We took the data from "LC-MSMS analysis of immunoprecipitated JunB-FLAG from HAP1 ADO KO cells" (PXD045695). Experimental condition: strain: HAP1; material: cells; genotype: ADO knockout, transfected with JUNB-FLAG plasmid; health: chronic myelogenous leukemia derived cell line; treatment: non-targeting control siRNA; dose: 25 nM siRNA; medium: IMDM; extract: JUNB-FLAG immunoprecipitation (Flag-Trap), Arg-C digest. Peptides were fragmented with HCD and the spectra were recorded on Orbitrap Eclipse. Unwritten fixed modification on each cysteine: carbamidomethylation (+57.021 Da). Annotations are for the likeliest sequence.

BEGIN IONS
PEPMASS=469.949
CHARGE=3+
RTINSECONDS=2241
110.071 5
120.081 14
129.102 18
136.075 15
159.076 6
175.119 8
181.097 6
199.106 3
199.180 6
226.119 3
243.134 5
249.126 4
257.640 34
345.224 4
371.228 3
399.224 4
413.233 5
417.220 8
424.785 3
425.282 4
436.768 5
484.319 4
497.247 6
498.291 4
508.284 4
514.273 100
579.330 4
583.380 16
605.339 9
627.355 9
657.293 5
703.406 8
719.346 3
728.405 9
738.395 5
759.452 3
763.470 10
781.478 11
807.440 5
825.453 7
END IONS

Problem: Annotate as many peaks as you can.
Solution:
| m/z | ion |
|---|---|
| 175.12 | y_1+ +R |
| 417.22 | y_3+ +QN |
| 514.27 | y_4+ +P |
| 257.64 | y_4++ |
| 627.36 | y_5+ +L |
| 728.41 | y_6+ +T |
| 825.45 | y_7+ +P |
| 413.23 | y_7++ |
| 371.23 | b_3+ +LKE |
| 583.38 | b_5+ +LV |
| 781.48 | b_7+ +PT |
| 497.25 | y_4-NH3+ |
| 249.13 | y_4-NH3++ |
| 807.44 | y_7-H2O+ |
| 763.47 | b_7-H2O+ |
| 181.10 | internal PT-H2O |
| 199.11 | internal PT |
| 226.12 | internal PQ |
| 243.13 | internal EL |

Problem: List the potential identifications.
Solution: LKELVPTLPQNR
Match confidence: high, 99%

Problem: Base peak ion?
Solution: The m/z 514.273 peak is y_4+, meaning the last 4 residues (PQNR), charge 1+.